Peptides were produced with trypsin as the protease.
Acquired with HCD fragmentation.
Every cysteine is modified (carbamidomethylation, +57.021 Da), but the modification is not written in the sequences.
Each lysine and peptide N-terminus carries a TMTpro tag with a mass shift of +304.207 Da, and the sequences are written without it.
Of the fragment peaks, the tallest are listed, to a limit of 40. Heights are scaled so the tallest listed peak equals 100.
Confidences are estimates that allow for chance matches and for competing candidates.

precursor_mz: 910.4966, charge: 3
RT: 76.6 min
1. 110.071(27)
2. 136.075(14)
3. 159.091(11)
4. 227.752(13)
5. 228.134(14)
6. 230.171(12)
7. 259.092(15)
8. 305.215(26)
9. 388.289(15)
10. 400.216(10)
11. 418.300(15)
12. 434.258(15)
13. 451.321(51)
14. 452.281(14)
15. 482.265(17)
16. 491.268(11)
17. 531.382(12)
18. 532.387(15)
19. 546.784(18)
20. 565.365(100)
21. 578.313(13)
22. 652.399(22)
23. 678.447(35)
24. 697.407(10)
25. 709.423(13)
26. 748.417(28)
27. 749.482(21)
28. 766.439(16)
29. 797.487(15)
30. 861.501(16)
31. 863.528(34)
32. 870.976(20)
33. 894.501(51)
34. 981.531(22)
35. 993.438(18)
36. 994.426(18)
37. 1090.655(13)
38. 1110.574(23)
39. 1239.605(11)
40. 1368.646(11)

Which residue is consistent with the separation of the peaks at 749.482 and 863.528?
The residue mass of asparagine (N) is 114.043, which matches the gap of 114.046.

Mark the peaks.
{"228.134": "int IN", "259.092": "int EE", "305.215": "tag ion", "451.321": "y1", "452.281": "b1", "565.365": "b2", "652.399": "b3", "678.447": "y3", "709.423": "b4", "749.482": "y4", "766.439": "b5", "863.528": "y5", "894.501": "b6", "981.531": "b7", "1090.655": "y7", "1110.574": "b8", "1239.605": "b9", "1368.646": "b10"}

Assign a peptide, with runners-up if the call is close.
* FLSGGQSEEEASINLNAINK: high, 99%

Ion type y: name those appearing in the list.
y1, y3, y4, y5 and y7.

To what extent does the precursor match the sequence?
Error +5.5 ppm vs. calculated m/z 910.4916.

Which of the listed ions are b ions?
b1, b2, b3, b4, b5, b6, b7, b8, b9 and b10.

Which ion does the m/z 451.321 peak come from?
Ion: y1. m/z: 451.321. Corresponds to the last residue (K), charge 1+.